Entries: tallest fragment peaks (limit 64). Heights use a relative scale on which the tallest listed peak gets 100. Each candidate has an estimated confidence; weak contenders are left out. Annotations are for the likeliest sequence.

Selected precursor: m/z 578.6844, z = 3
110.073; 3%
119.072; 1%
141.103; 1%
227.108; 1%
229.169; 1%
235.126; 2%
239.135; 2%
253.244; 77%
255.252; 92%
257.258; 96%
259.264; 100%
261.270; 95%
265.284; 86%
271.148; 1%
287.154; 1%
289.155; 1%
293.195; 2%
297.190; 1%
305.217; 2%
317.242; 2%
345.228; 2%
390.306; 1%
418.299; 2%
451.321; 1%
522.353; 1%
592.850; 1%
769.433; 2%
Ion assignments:
* 305.217 = tag ion
* 390.306 = a1
* 418.299 = b1
* 451.321 = y1
* 522.353 = y2
* 769.433 = y4
Rank 1: (+304.21)-IK(+304.21)DSC(+57.02)AK(+304.21)
Conf.: high
Modifications: a TMTpro tag on the N-terminus, a TMTpro tag on K2, carbamidomethylation on C5 and a TMTpro tag on K7; Molecular formula: C57[13C]21H135N13[15N]6O21S; Calculated mass: 1733.0327 Da; Precursor error: -0.8 ppm

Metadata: The sample under study is from Cricetulus griseus. Protease: trypsin. The data come from timsTOF Pro.